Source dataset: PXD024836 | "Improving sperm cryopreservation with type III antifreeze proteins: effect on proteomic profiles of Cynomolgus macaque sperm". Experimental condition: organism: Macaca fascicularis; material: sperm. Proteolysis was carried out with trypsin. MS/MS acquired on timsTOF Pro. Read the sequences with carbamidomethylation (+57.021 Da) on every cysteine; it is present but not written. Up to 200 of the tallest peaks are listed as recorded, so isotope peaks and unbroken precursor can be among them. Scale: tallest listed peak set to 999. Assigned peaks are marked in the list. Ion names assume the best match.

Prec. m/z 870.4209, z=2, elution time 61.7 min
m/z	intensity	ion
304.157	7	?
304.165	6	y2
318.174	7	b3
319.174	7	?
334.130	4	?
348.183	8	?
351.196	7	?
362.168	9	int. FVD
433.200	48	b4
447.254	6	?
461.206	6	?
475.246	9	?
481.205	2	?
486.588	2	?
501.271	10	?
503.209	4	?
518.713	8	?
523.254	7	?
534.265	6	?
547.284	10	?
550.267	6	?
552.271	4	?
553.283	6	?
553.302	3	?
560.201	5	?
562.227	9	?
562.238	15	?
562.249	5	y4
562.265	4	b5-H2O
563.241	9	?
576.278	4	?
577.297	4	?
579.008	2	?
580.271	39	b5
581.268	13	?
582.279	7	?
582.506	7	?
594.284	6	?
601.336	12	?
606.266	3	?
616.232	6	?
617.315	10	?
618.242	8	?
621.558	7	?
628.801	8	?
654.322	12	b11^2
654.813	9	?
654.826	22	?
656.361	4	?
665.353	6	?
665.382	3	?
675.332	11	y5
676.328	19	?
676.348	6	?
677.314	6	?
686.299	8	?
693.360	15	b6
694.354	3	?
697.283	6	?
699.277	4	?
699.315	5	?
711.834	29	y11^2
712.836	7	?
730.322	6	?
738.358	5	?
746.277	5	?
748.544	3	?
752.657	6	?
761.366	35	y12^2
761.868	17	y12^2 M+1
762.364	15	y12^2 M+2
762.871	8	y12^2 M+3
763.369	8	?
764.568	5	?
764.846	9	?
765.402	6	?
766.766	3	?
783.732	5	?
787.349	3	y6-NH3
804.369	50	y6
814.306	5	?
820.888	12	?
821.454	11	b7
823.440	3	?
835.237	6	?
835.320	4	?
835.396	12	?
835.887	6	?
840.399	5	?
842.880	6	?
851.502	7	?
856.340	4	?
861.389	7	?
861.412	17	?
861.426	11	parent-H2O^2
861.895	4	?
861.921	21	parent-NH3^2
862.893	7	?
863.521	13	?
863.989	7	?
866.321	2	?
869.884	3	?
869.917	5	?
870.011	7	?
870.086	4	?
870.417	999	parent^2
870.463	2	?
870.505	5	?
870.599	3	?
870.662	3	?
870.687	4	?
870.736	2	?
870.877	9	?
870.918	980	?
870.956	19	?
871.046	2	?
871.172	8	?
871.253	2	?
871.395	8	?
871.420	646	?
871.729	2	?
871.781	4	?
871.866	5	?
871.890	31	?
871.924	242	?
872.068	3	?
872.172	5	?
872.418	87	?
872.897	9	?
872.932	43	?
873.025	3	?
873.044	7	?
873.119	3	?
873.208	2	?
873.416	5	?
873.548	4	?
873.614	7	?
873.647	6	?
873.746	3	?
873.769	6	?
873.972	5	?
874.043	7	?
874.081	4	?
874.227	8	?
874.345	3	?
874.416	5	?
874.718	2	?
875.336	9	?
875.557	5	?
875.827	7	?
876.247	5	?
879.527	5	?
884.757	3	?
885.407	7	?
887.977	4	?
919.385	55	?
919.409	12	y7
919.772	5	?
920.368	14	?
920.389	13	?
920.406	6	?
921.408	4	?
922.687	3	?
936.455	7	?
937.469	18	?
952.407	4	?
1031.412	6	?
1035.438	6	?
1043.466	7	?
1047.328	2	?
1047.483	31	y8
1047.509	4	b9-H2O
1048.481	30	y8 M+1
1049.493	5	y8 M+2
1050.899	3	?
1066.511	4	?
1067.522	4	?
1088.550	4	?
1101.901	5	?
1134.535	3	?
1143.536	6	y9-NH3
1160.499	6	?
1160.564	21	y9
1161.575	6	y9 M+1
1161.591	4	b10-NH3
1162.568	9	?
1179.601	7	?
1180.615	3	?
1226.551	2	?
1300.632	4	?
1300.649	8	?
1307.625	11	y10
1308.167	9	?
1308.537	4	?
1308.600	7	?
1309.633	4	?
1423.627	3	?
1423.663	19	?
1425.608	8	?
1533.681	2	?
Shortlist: {"AFVDFLKDEIEEER": 0.99}
Modified residues: none
Molecular formula: C78H118N18O27
Mass error: -8.1 ppm
Matched intensity: 32%
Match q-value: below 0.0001
Measured neutral mass: 1738.827 Da
Stretches of unproven order: A1-F2, E13-R14